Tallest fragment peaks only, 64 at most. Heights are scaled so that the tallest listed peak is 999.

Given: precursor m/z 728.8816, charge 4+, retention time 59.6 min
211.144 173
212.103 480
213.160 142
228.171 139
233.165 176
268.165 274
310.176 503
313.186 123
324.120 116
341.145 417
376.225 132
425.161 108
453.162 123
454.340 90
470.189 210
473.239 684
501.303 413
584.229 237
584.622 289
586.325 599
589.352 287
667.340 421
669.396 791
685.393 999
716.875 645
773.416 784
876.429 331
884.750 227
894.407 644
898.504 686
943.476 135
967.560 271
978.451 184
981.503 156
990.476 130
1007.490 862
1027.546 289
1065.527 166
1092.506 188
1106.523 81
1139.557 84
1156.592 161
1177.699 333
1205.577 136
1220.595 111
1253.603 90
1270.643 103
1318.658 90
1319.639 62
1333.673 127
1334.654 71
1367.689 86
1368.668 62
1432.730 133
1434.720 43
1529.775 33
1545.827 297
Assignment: VKNSEEQYNKIVIPNEENVVIYYK (confidence 99%)
Modified residues: none | Precursor error: +0.2 ppm | Share of listed intensity explained: 60% | Stretches of unproven order: V1-K2, N3-Y8, N18-V19, Y23-K24
Fragment matches: b2-NH3 at 211.14; internal PN at 212.10; internal IV at 213.16; b2 at 228.17; y2 at 310.18; internal NVV at 313.19; internal PNE at 341.15; internal VIY at 376.23; internal KIVI at 454.34; internal PNEE at 470.19; y3 at 473.24; internal PNEEN at 584.23; y4 at 586.33; b11(2+) at 667.34; y5 at 685.39; b12(2+) at 716.88; b13(2+) at 773.42; y7 at 898.50; b8 at 978.45; y8 at 1027.55; b9 at 1092.51; y9-NH3 at 1139.56; y9 at 1156.59; b10 at 1220.60; y10-NH3 at 1253.60; y10 at 1270.64; b11 at 1333.67; y22-NH3(2+) at 1334.65; y11 at 1367.69; b12 at 1432.73; b13 at 1545.83

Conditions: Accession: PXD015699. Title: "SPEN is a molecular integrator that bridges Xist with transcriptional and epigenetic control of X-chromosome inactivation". Sample: Mus musculus. Sample conditions: material: nuclear extract; extract: GFP-trap immunoprecipitate. The digest was prepared with trypsin. Setup: Q Exactive HF-X, HCD.